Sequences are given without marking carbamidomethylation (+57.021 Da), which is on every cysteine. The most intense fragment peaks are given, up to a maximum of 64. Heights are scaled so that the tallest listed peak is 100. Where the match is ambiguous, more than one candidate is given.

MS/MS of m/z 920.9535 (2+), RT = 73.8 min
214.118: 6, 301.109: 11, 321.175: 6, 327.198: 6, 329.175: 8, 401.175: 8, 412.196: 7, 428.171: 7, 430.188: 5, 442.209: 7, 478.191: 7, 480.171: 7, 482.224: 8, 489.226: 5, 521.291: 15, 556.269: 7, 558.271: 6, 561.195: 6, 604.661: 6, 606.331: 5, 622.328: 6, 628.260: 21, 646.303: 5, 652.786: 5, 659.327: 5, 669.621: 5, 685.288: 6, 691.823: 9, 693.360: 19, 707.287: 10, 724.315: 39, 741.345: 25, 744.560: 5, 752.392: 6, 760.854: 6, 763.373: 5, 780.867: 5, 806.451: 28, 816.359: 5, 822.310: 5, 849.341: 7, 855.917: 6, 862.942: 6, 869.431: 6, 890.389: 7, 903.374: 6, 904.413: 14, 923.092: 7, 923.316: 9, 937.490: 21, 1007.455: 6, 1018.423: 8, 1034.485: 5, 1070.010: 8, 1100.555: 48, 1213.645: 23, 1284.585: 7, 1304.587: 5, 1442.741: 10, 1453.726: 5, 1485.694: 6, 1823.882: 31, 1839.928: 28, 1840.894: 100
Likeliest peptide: NADVNNIYMLATTVSSK 90%
Calculated monoisotopic mass: 1839.9037 Da; Precursor mass error: -6.1 ppm; Intensity explained: 52%; Protein: PGM2L1 protein (PGM2L1, A5PKH8); Position in protein: 376-392; Order not shown by the fragments: N1-D3, V4-N6, T13-V14, S15-K17
Fragment ions: {"301.109": "b3", "321.175": "y3", "521.291": "y5", "622.328": "y6", "628.260": "b6", "693.360": "y7", "724.315": "b7-NH3", "741.345": "b7", "806.451": "y8", "904.413": "b8", "937.490": "y9", "1018.423": "b9-NH3", "1100.555": "y10", "1213.645": "y11", "1840.894": "prec"}

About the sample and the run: The sample was prepared from Bos taurus. Embryo pools lysed, reduced, alkylated and Trypsin/LysC digested with PreOmics iST kit; one embryo-equivalent (~300 ng) on Aurora C18 nanoLC column, 120 min gradient, timsTOF Pro DDA-PASEF; spectral counting quantification. Recorded for this sample: strain: Holstein (donor dams); material: pooled embryos; setting: developed in vivo; time: 8-12 cell stage. The peptides result from digestion with trypsin. The data come from timsTOF Pro.